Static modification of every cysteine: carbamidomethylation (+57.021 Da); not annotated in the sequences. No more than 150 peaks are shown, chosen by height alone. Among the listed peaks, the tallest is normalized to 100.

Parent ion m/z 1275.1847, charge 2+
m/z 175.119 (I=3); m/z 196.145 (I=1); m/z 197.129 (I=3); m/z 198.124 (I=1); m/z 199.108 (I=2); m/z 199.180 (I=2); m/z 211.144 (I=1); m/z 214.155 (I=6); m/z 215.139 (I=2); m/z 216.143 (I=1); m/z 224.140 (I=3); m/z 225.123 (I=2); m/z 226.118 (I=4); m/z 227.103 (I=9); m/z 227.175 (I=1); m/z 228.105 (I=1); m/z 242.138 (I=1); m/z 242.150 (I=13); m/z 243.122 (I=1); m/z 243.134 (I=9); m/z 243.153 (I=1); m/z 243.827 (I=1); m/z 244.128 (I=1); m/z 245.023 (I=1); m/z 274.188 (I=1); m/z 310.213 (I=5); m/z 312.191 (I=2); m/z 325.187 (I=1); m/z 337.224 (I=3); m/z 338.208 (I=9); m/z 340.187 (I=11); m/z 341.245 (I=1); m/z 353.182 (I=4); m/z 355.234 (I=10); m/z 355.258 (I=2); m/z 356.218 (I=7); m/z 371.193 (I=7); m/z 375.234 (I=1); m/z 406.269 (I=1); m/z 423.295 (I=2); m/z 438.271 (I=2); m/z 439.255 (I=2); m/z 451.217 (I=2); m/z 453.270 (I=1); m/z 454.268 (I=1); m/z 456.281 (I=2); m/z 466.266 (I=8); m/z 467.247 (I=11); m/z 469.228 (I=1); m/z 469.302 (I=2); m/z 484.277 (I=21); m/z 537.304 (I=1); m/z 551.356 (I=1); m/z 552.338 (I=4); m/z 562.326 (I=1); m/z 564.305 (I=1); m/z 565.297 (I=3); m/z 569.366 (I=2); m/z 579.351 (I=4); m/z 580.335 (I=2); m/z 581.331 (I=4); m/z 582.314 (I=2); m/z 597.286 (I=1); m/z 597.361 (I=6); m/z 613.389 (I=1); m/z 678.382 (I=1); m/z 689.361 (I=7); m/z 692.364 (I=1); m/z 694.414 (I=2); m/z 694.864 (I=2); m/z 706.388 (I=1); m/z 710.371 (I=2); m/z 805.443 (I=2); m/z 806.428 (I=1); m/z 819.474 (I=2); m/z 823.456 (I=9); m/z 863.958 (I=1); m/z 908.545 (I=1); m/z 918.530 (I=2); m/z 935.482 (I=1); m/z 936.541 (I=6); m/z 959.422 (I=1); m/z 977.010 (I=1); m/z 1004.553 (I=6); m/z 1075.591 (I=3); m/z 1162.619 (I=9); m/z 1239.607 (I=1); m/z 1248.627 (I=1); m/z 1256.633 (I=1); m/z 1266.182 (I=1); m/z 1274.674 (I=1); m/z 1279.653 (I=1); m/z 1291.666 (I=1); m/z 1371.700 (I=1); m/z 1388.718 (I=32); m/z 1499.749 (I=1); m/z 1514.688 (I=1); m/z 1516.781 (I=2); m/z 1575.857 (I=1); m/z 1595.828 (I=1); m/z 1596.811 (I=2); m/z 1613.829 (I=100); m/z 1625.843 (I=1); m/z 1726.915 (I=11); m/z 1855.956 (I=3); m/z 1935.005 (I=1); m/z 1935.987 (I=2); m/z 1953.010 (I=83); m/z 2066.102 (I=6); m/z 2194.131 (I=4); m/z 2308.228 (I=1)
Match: QLIELPELPQPESAGQLW(diox)LTVR 90%
PTMs: dioxidation on W18
Chemical formula: C115H185N29O36
Precursor mass error: +0.4 ppm
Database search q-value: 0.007
Organism: Escherichia coli
Observed mass: 2548.355 Da
Explained peaks: y1 (175.119); LT-H2O internal (197.129); PQ-CO internal (198.124); PE-CO internal (199.108); LI-CO internal (199.180); LP internal (211.144); a2 (214.155); LT internal (215.139); LT internal M+1 (216.143); b2-H2O (224.140); b2-NH3 (225.123); PQ internal (226.118); PE internal (227.103); LI internal (227.175); PE internal M+1 (228.105); b2 (242.150); IE internal (243.134); b2 M+1 (243.153); y2 (274.188); b3-H2O (337.224); b3-NH3 (338.208); ELP internal (340.187); b3 (355.234); LIE internal (356.218); y3 (375.234); IELP internal (453.270); a4 (456.281); b4-H2O (466.266); b4-NH3 (467.247); ELPE internal (469.228); LIEL internal (469.302); b4 (484.277); PELPQ internal (565.297); a5 (569.366); b5-H2O (579.351); b5-NH3 (580.335); b5 (597.361); y5-NH3 (689.361); b6 (694.414); y12^2 (694.864); y5 (706.388); b7-H2O (805.443); b7-NH3 (806.428); y6 (819.474); b7 (823.456); y15^2 (863.958); a8 (908.545); b8-H2O (918.530); b8 (936.541); y17^2 (977.010); y8 (1004.553); y9 (1075.591); y10 (1162.619); precursor-H2O^2 (1266.182); y11 (1291.666); y12-NH3 (1371.700); y12 (1388.718); y13-NH3 (1499.749); y13 (1516.781); y14-H2O (1595.828); y14-NH3 (1596.811); y14 (1613.829); y15 (1726.915); y16 (1855.956); y17-H2O (1935.005); y17-NH3 (1935.987); y17 (1953.010); y18 (2066.102); y20 (2308.228)

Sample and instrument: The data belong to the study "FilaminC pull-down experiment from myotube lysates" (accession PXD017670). The study covers Homo sapiens and Mus musculus. Sample details: strain: C2 myotubes; material: myotube lysate pull-down eluate (gel band). Enzyme: trypsin. What were the spectra measured on? Q Exactive. Where isotope peaks gave a fragment's charge, it was converted to its singly charged m/z.